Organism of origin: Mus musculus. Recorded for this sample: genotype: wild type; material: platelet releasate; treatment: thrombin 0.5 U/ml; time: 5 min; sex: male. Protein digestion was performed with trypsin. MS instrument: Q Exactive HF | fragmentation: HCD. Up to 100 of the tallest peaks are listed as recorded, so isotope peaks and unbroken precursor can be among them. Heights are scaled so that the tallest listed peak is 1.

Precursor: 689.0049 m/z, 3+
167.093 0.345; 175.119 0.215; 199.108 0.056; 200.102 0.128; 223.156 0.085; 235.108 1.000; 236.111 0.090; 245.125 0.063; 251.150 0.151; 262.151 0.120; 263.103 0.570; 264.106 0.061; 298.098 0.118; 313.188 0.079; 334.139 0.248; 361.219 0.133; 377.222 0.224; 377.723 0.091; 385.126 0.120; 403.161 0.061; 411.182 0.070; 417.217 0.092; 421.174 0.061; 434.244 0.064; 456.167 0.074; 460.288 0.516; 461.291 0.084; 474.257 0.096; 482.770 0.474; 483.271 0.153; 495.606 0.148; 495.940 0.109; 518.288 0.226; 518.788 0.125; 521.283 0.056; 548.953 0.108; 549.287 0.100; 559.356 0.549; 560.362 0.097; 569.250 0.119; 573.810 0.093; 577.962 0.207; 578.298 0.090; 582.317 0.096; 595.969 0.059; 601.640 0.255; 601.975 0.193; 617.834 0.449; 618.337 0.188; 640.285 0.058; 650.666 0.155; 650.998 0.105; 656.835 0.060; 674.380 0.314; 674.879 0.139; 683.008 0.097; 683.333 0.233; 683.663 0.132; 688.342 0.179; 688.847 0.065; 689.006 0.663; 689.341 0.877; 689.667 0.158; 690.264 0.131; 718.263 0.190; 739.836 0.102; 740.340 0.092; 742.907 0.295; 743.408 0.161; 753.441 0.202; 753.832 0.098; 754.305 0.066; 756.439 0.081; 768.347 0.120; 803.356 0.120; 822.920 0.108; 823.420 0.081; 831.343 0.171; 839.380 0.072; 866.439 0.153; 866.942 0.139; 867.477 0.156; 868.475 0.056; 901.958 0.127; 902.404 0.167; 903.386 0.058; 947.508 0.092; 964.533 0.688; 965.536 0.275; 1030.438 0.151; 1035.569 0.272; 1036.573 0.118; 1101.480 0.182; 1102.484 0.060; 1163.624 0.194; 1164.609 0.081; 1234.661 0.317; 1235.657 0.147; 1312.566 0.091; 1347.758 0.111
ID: DFASC[+57.0215]HLAQAPNH[+57.0215]VVVSR, 0.90
Chemical formula: C88H137N29O27S
Calculated mass: 2063.9959 Da
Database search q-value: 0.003
Residues the ladder does not order: none
Assigned peaks: y1 175.119; internal-AQ 200.102; internal-HL-CO 223.156; a2 235.108; a2+i 236.111; y2-NH3 245.125; internal-HL 251.150; y2 262.151; b2 263.103; b2+i 264.106; internal-C[+57.0215]H 298.098; internal-LAQ 313.188; b3 334.139; y3 361.219; y6²⁺ 377.222; y6²⁺+i 377.723; internal-SC[+57.0215]H 385.126; b4-H2O 403.161; internal-C[+57.0215]HL 411.182; b4 421.174; y7²⁺ 434.244; internal-ASC[+57.0215]H 456.167; y4 460.288; y4+i 461.291; y8-NH3²⁺ 474.257; y8²⁺ 482.770; y8²⁺+i 483.271; y9²⁺ 518.288; y9²⁺+i 518.788; y5 559.356; y5+i 560.362; y10-NH3²⁺ 573.810; y15³⁺ 577.962; y15³⁺+i 578.298; y10²⁺ 582.317; y16³⁺ 601.640; y16³⁺+i 601.975; y11²⁺ 617.834; y11²⁺+i 618.337; y17³⁺ 650.666; y17³⁺+i 650.998; y12²⁺ 674.380; y12²⁺+i 674.879; precursor-H2O³⁺ 683.008; precursor-NH3³⁺ 683.333; precursor-NH3³⁺+i 683.663; precursor³⁺ 689.006; precursor³⁺+i 689.341; a6 690.264; b6 718.263; y13²⁺ 742.907; y13²⁺+i 743.408; y6 753.441; b13²⁺ 753.832; b14²⁺ 803.356; y14²⁺ 822.920; y14²⁺+i 823.420; b7 831.343; y15²⁺ 866.439; y15²⁺+i 866.942; y7 867.477; y7+i 868.475; y16²⁺ 901.958; y8-NH3 947.508; y8 964.533; y8+i 965.536; b9 1030.438; y9 1035.569; y9+i 1036.573; b10 1101.480; b10+i 1102.484; y10 1163.624; y11 1234.661; y11+i 1235.657; b12 1312.566; y12 1347.758